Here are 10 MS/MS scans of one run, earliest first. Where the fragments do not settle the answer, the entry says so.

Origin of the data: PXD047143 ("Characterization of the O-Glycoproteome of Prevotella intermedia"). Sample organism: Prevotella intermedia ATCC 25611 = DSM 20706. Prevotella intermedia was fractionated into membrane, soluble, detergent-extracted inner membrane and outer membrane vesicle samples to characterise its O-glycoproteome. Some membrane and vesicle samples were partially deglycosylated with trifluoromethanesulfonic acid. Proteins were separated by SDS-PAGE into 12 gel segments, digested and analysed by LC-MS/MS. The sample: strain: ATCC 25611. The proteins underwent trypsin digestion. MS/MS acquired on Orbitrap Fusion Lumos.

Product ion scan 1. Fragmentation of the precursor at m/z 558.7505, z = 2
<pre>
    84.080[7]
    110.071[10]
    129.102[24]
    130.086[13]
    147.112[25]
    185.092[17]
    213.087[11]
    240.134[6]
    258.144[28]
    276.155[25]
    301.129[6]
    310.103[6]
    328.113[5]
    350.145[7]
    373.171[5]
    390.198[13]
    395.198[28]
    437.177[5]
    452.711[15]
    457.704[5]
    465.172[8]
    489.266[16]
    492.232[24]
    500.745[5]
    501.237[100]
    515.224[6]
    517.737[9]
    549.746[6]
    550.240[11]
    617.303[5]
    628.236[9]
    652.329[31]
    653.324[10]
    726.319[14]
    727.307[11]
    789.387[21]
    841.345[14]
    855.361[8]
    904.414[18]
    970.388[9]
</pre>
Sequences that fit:
1) DPN[Deamidated]HYVNEK | confident
Formula: C48H69N13O18
Calculated mass: 1115.4884 Da
Mass error: -1.7 ppm
Cleavages seen: 8 of 8
Fragment assignments:
147.112	y1
276.155	y2
390.198	y3
489.266	y4
652.329	y5
789.387	y6
395.198	y6++
904.414	y7
452.711	y7++
501.237	y8++
213.087	b2
328.113	b3
465.172	b4
628.236	b5
727.307	b6
841.345	b7
970.388	b8
129.102	y1-H2O
130.086	y1-NH3
258.144	y2-H2O
373.171	y3-NH3
492.232	y8-H2O++
310.103	b3-H2O
185.092	a2
437.177	a4
549.746	precursor-H2O++
550.240	precursor-NH3++
301.129	internal-HY
350.145	internal-PN[Deamidated]H
515.224	internal-N[Deamidated]HYV
726.319	internal-PN[Deamidated]HYVN
84.080	immonium K-NH3
110.071	immonium H

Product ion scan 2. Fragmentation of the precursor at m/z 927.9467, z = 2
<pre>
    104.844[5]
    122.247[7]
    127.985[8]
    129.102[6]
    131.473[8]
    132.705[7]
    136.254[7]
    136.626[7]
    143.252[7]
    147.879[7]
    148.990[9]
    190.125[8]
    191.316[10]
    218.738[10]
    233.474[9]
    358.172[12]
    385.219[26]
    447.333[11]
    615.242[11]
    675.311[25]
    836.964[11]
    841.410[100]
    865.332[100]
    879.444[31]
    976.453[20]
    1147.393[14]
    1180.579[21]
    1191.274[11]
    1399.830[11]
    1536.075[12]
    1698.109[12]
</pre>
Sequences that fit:
1) IRN[Deamidated]HKNDPGFPQMDGK | possible
2) IRNHKN[Deamidated]DPGFPQMDGK | unlikely
The peaks do not settle the modification site.
Fragment assignments, taking the likeliest candidate:
675.311	y6
976.453	y9
385.219	b3
879.444	b7
1180.579	b10
129.102	y1-H2O
358.172	internal-KND

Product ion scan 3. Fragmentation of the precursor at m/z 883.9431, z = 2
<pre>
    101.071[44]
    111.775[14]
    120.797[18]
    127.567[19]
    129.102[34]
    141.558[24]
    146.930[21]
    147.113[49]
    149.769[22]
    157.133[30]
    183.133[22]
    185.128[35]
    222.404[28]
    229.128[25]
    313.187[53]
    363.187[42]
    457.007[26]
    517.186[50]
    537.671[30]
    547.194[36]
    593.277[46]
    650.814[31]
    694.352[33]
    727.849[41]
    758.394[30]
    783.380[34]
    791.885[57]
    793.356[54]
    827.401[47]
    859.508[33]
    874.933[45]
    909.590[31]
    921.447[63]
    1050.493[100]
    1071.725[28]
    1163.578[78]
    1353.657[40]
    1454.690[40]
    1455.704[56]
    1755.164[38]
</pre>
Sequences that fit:
1) LAQTW[Trp->Kynurenin]IEKAETETDK | probable
Formula: C76H123N19O29
Calculated mass: 1765.8734 Da
Mass error: -1.0 ppm
Cleavages seen: 11 of 14
Fragment assignments:
147.113	y1
363.187	y3
593.277	y5
793.356	y7
921.447	y8
1050.493	y9
1163.578	y10
1353.657	y11
1454.690	y12
727.849	y12++
791.885	y13++
827.401	y14++
185.128	b2
313.187	b3
129.102	y1-H2O
157.133	a2
874.933	precursor-H2O++
101.071	immonium Q
1455.704	y12 isotope

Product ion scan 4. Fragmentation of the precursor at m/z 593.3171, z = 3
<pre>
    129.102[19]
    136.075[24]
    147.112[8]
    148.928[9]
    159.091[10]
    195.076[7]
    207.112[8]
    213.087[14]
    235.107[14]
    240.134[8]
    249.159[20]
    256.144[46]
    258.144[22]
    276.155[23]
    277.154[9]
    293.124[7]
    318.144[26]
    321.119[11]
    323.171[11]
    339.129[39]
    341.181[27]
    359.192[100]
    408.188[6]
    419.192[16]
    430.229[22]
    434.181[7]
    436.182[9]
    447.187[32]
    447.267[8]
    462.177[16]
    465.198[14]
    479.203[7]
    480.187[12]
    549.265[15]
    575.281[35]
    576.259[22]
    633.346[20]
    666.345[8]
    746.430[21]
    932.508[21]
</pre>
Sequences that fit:
1) IYAVGDNLWLWSK[Carbamidomethyl]R | possible
Fragment assignments:
633.346	y4
746.430	y5
932.508	y6
666.345	y10++
277.154	b2
249.159	a2
136.075	immonium Y
159.091	immonium W

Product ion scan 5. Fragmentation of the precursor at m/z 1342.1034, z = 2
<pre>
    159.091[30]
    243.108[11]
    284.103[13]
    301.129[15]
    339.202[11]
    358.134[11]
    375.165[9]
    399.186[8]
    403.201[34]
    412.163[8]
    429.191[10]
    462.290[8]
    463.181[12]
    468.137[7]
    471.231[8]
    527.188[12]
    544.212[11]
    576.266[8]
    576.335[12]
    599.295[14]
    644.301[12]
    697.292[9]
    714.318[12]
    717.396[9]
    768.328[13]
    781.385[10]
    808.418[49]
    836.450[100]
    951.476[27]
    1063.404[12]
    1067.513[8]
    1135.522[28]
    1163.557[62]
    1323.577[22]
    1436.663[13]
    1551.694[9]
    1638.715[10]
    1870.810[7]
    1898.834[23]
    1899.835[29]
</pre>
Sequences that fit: no confident match

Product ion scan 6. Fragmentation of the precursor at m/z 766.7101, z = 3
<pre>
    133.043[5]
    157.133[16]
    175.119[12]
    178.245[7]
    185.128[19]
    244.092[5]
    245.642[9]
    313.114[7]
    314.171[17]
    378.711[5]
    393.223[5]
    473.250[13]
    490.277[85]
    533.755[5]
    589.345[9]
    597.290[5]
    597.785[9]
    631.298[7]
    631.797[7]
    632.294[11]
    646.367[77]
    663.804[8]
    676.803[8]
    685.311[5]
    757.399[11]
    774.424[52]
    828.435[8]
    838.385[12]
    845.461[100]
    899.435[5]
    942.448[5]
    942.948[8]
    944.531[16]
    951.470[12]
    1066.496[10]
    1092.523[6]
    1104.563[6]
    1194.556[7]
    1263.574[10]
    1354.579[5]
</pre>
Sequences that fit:
1) LAEVSNSIIDQC[Carbamidomethyl]VAQGVPFAR with an aluminium ion in place of three protons (+23.958 Da); the site is not settled | probable
Taxon: Prevotella intermedia
Fragment assignments:
175.119	y1
393.223	y3
490.277	y4
245.642	y4++
589.345	y5
646.367	y6
774.424	y7
845.461	y8
944.531	y9
1104.563	y10
185.128	b2
838.385	b8
951.470	b9
1066.496	b10
1194.556	b11
1354.579	b12
473.250	y4-NH3
757.399	y7-NH3
828.435	y8-NH3
157.133	a2
244.092	internal-DQ
133.043	immonium C(cam)

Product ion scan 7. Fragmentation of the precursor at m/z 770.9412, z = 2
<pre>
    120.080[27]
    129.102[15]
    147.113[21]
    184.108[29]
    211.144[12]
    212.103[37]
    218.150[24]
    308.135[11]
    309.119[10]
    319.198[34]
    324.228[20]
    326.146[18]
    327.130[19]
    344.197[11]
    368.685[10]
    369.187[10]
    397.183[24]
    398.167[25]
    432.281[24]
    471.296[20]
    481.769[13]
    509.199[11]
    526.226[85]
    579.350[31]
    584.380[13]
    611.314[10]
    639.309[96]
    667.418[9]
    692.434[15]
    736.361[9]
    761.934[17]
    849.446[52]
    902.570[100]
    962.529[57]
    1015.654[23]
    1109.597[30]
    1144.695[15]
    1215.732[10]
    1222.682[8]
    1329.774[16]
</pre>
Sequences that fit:
1) QT[Dehydrated]NAEIPIIFLTAK | probable
Formula: C72H117N17O20
Calculated mass: 1539.8661 Da
Mass error: +1.1 ppm
Cleavages seen: 12 of 13
Fragment assignments:
147.113	y1
218.150	y2
319.198	y3
432.281	y4
579.350	y5
692.434	y6
902.570	y8
1015.654	y9
1144.695	y10
1215.732	y11
1329.774	y12
212.103	b2
326.146	b3
397.183	b4
526.226	b5
639.309	b6
736.361	b7
849.446	b8
962.529	b9
1109.597	b10
1222.682	b11
129.102	y1-H2O
308.135	b3-H2O
309.119	b3-NH3
509.199	b5-NH3
184.108	a2
369.187	a4
611.314	a6
761.934	precursor-H2O++
211.144	internal-IP
324.228	internal-IPI
398.167	internal-T[Dehydrated]NAE
471.296	internal-PIIF
584.380	internal-PIIFL
120.080	immonium F

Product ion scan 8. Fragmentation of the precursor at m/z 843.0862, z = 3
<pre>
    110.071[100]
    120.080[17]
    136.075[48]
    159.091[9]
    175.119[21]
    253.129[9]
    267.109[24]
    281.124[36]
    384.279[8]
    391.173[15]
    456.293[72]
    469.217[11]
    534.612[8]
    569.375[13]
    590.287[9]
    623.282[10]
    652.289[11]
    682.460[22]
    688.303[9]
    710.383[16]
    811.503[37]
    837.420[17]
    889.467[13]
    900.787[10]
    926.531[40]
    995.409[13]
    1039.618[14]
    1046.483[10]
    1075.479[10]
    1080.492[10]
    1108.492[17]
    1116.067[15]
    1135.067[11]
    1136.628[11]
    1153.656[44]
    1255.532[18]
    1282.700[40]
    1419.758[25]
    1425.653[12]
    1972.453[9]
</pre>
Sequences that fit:
1) HE[Methyl]QGWVDELHENLDELIPAIR | probable
Formula: C112H171N31O36
Calculated mass: 2526.2503 Da
Mass error: -5.3 ppm
Cleavages seen: 12 of 20
Taxon: Prevotella intermedia
Fragment assignments:
175.119	y1
456.293	y4
569.375	y5
682.460	y6
811.503	y7
926.531	y8
1039.618	y9
1153.656	y10
1282.700	y11
1419.758	y12
710.383	y12++
281.124	b2
652.289	b5
623.282	b10++
1136.628	y10-NH3
391.173	b3-H2O
253.129	a2
837.420	precursor-NH3+++
267.109	internal-HE
110.071	immonium H
159.091	immonium W

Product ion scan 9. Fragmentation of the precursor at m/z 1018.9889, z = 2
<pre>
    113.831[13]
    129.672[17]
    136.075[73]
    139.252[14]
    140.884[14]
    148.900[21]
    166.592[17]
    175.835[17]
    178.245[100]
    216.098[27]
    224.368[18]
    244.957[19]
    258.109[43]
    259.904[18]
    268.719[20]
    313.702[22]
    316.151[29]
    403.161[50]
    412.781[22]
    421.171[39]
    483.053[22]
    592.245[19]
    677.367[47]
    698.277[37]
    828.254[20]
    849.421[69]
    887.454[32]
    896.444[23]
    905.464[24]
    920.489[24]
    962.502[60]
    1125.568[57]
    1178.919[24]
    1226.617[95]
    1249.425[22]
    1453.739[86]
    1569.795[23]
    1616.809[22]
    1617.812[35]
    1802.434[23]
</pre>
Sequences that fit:
1) [Delta:H(2)C(2)]-SGSYYGGLTYLGDNFQIR | probable
Calculated mass: 2035.9640 Da
Mass error: -0.3 ppm
Cleavages seen: 9 of 17
Fragment assignments:
677.367	y5
849.421	y7
962.502	y8
1125.568	y9
1226.617	y10
1453.739	y13
1616.809	y14
258.109	b3
421.171	b4
698.277	b7
403.161	b4-H2O
136.075	immonium Y
1617.812	y14 isotope

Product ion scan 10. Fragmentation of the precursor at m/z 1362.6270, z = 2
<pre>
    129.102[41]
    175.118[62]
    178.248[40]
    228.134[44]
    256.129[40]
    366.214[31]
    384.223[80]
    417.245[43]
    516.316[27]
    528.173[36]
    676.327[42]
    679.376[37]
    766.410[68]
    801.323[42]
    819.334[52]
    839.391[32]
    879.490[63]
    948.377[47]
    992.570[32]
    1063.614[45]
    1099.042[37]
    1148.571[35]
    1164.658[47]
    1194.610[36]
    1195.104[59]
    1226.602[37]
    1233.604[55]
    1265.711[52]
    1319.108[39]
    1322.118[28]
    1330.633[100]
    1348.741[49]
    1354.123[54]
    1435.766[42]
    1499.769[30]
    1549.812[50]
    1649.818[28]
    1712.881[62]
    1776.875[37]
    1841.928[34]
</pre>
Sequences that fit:
1) C[Pyro-carbamidomethyl]EPGTKYEYNSM[Oxidation]TTAILSYVLER | likely
Fragment assignments:
175.118	y1
417.245	y3
516.316	y4
679.376	y5
766.410	y6
879.490	y7
992.570	y8
1063.614	y9
1164.658	y10
1265.711	y11
1499.769	y13
1776.875	y15
1099.042	y18++
1226.602	y21++
528.173	b5
819.334	b7
948.377	b8
1348.741	y12-CH4SO
1435.766	y13-CH4SO
1549.812	y14-CH4SO
1712.881	y15-CH4SO
1841.928	y16-CH4SO
1194.610	y21-CH4SO++
801.323	b7-H2O
1330.633	precursor-CH4SO++
1354.123	precursor-NH3++
256.129	internal-PGT
384.223	internal-PGTK
676.327	internal-PGTKYE
1195.104	y21-CH4SO++ isotope